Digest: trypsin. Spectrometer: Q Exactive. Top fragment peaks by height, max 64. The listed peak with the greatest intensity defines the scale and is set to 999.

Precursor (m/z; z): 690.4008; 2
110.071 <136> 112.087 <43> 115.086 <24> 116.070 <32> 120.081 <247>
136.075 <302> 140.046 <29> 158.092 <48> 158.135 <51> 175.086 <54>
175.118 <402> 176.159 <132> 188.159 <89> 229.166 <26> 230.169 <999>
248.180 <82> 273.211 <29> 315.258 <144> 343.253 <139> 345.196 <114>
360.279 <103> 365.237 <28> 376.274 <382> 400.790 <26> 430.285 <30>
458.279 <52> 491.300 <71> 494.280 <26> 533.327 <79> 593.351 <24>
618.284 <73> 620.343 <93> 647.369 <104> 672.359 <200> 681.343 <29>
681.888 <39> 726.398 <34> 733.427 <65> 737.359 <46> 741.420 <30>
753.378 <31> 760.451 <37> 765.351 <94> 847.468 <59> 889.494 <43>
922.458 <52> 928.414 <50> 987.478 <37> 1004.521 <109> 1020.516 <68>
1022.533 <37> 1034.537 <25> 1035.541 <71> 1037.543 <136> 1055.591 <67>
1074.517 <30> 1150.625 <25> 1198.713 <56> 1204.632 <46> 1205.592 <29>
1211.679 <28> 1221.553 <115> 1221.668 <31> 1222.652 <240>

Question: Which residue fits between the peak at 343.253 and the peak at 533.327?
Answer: Taking the difference yields 190.074, in agreement with tryptophan (W) with oxidation to kynurenine, residue mass 190.074.

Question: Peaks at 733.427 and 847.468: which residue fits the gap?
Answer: Delta = 114.041; match: asparagine (N) (residue mass 114.043).

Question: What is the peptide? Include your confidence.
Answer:
  [+229.1629]-IW[+3.9949]NIEDK[+229.1629] | 0.90

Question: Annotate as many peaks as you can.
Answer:
* 376.274 = y1
* 491.300 = y2
* 620.343 = y3
* 733.427 = y4
* 847.468 = y5
* 1037.543 = y6
* 343.253 = b1
* 533.327 = b2
* 647.369 = b3
* 760.451 = b4
* 889.494 = b5
* 1004.521 = b6
* 1020.516 = y6-NH3
* 315.258 = a1
* 681.888 = p-NH3^2
* 230.169 = cleaved tag

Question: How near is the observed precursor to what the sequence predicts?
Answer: The mass error is +0.6 ppm, as the calculated m/z is 690.4004.